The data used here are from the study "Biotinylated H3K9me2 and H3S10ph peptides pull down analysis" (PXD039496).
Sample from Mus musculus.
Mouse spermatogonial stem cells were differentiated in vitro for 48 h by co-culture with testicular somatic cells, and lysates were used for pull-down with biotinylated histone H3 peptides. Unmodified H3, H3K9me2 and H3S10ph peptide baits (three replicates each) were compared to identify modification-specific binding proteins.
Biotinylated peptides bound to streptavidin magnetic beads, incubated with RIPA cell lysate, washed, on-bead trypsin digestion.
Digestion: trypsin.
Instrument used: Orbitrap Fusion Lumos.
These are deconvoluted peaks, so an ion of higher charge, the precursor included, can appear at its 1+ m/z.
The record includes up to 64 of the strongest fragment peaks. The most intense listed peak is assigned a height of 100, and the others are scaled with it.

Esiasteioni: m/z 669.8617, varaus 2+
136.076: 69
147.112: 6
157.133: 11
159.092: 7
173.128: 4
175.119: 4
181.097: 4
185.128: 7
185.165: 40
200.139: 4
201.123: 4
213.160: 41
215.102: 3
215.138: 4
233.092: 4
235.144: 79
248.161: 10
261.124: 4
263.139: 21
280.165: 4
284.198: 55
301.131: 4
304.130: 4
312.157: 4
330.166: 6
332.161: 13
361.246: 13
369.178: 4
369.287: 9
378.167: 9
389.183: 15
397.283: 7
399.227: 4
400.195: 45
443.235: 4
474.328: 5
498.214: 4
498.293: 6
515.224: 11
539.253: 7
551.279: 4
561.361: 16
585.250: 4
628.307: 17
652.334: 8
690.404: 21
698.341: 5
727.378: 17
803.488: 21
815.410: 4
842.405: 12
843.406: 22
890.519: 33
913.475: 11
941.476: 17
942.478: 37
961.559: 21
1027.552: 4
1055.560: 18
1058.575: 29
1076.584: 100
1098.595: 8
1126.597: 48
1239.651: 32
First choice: VYS[Formyl]ASLESLLTK, 90%
Molecular formula: C60H99N13O21
Explained intensity: 48%
Bond coverage: 11 of 11
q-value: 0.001
Fragment annotation:
* 136.076 = imm(Y)
* 147.112 = y1
* 173.128 = int SL-CO
* 201.123 = int SL
* 215.138 = int LT
* 235.144 = a2
* 248.161 = y2
* 263.139 = b2
* 312.157 = int SLE-H2O
* 330.166 = int SLE
* 361.246 = y3
* 378.167 = b3
* 474.328 = y4
* 561.361 = y5
* 690.404 = y6
* 803.488 = y7
* 890.519 = y8
* 961.559 = y9
* 1058.575 = y10-H2O
* 1076.584 = y10
* 1239.651 = y11